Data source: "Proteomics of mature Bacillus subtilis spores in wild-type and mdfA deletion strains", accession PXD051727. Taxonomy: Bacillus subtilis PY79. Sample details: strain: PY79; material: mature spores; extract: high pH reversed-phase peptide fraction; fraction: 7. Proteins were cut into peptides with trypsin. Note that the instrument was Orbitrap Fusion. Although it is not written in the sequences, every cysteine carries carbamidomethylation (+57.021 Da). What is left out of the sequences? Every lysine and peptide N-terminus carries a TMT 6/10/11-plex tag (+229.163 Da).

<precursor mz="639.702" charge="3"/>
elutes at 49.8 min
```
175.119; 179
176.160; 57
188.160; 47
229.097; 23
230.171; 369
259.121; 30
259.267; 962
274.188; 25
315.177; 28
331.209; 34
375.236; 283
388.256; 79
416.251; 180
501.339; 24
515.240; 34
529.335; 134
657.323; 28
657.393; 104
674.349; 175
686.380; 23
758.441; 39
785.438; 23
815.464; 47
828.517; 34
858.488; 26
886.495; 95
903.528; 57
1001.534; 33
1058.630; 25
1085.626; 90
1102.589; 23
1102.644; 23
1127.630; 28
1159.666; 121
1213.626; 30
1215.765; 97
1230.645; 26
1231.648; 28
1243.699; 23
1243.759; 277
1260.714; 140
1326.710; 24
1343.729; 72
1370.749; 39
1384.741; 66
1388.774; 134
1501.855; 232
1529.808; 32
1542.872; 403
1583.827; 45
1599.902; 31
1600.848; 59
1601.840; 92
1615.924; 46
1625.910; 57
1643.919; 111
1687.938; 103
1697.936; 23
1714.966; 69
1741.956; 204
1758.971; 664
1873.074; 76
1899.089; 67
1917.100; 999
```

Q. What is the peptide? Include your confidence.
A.
* WLQTGAKPSDTVR, probability 99%

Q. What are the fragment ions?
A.
m/z 1917.100: precursor
m/z 1542.872: b10
m/z 230.171: cleaved tag
m/z 375.236: y3
m/z 1243.759: b7
m/z 1501.855: y12
m/z 416.251: b1
m/z 175.119: y1
m/z 674.349: y6
m/z 1260.714: y10
m/z 1388.774: y11
m/z 529.335: b2
m/z 1159.666: y9
m/z 1643.919: b11
m/z 657.393: b3
m/z 1215.765: a7
m/z 886.495: b6
m/z 1085.626: y8-NH3
m/z 388.256: a1
m/z 1625.910: b11-H2O
m/z 815.464: b5
m/z 1615.924: a11
m/z 758.441: b4
m/z 657.323: y6-NH3
m/z 274.188: y2
m/z 501.339: a2
m/z 686.380: y11-NH3++
m/z 1102.644: y8

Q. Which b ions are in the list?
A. b1, b2, b3, b4, b5, b6, b7, b10 and b11.

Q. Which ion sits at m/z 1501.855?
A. Peak m/z 1501.855 -> y12: the last 12 residues (LQTGAKPSDTVR), charge 1+.

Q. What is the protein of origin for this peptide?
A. Small ribosomal subunit protein bS16 (rpsP, P21474), residues 59 to 71.

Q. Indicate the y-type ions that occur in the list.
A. y1, y2, y3, y6, y8, y9, y10, y11 and y12.